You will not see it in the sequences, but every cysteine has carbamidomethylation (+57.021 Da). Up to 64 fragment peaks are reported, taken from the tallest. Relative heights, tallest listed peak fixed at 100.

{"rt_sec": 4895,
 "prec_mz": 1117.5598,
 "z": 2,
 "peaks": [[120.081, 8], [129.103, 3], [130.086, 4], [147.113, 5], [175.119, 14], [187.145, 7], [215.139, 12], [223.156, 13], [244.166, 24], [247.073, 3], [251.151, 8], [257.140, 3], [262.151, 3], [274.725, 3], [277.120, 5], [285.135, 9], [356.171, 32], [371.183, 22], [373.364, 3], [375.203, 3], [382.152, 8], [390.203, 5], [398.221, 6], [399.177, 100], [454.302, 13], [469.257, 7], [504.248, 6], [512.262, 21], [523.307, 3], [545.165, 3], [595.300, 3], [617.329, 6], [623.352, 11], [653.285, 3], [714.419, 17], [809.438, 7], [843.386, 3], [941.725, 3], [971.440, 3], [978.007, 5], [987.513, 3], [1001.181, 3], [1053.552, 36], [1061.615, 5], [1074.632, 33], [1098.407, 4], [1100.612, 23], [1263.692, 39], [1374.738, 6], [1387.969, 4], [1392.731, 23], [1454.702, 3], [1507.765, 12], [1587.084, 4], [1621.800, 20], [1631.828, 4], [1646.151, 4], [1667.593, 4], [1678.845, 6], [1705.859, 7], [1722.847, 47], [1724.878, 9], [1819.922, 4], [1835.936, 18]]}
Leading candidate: [Carbamyl]-AFHITNDEPIPFWTFLSR, 99%
Formula: C106H148N26O28; Calculated mass: 2233.0956 Da; Share of listed intensity explained: 60%; Source protein: Sterol-4-alpha-carboxylate 3-dehydrogenase, decarboxylating (NSDHL, Q15738); Position in protein: 264-281; Organism: Homo sapiens; Measured neutral mass: 2233.105 Da
Fragment assignments: y1 (175.12) | y2 (262.15) | y5 (623.35) | y6 (809.44) | y8 (1053.55) | y10 (1263.69) | y11 (1392.73) | y12 (1507.77) | y13 (1621.80) | y14 (1722.85) | y15 (1835.94) | b3 (399.18) | b4 (512.26) | b5-H2O (595.30) | a3 (371.18) | int(IT-CO) (187.15) | int(IT) (215.14) | int(HI-CO) (223.16) | int(HI) (251.15) | int(FH-CO) (257.14) | int(FH) (285.14) | int(FHI) (398.22) | F immonium (120.08)

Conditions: Organism: Homo sapiens. Sample conditions: clinical group: histologically normal; time: adult; material: monocytes; extract: basic reversed-phase peptide fractionation; method: basic reversed-phase fractionation, LTQ Orbitrap Elite; fraction: 05. Protease: trypsin. Peptide fragmentation: HCD.